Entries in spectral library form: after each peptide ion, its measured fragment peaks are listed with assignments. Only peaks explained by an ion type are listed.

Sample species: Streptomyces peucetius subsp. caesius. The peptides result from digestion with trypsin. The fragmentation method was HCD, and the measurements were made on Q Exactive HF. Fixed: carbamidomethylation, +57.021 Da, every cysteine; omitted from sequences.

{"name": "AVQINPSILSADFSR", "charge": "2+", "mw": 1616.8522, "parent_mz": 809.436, "mzs": [120.081,143.118,171.113,175.119,185.093,201.124,214.155,228.135,242.150,262.152,271.178,280.165,281.162,298.175,299.133,299.172,341.221,356.191,409.220,412.256,524.247,526.302,546.786,595.286,682.316,715.380,715.877,795.396,908.480,995.522,1074.553,1075.545,1092.569,1189.579,1206.611,1319.696,1430.738], "intensities": [23,293,262,66,22,20,91,102,83,28,25,20,20,40,30,684,21,62,221,51,46,23,30,35,126,30,30,172,78,97,36,40,1000,46,494,209,32], "assignment": ["F immonium","a2","b2","y1","int. PS","int. SI","int. QI-CO","int. VQ","int. QI","y2","a3","int. PSI-H2O","b3-H2O","int. PSI","int. NPS","b3","int. VQI","int. QIN","y3","b4","y4","b5","y10²⁺","y5","y6","y13-H2O²⁺","y13-H2O²⁺ isotope","y7","y8","y9","y10-H2O","y10-NH3","y10","y11-NH3","y11","y12","y13-NH3"]}
How sure: 99%

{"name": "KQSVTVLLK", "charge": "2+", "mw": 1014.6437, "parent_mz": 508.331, "mzs": [72.082,84.045,84.081,86.097,101.072,101.108,129.103,130.087,147.113,239.150,240.134,242.185,257.161,260.197,373.281,387.222,499.819,573.393,643.377,756.465,759.499,887.559], "intensities": [239,91,910,655,93,65,1000,209,384,80,100,36,133,150,76,43,69,42,104,61,149,55], "assignment": ["V immonium","Q-NH3 immonium","K-NH3 immonium","L/I immonium","Q immonium","a1","y1-H2O","y1-NH3","y1","b2-H2O","b2-NH3","y2-H2O","b2","y2","y3","int. SVTV","precursor-NH3²⁺","y5","b6","b7","y7","y8"]}
How sure: 99%

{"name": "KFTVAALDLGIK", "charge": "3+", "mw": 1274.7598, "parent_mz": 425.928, "mzs": [115.087,120.081,129.103,130.086,143.083,143.118,147.113,157.134,171.112,173.129,183.113,185.128,201.124,229.118,248.176,258.162,260.197,276.171,286.140,300.156,317.219,343.198,377.222,399.224,430.304,458.279,476.286,519.328,529.315,545.329,547.325,590.362,600.350,618.362,658.412,729.449], "intensities": [132,134,499,265,83,154,513,336,87,103,88,103,342,351,65,63,156,213,548,67,441,84,78,198,699,92,391,62,145,1000,356,116,86,355,495,329], "assignment": ["int. AA-CO","F immonium","y1-H2O","y1-NH3","int. AA","int. VA-CO","y1","int. AL-CO","int. VA","int. TV-CO","int. TV-H2O","int. AL","int. TV","int. LD","a2","b2-H2O","y2","b2","int. DLG","int. ALD","y3","int. TVAA","b3","int. LDLG","y4","b4-H2O","b4","a5","b5-H2O","y5","b5","a6","b6-H2O","b6","y6","y7"]}
How sure: 99%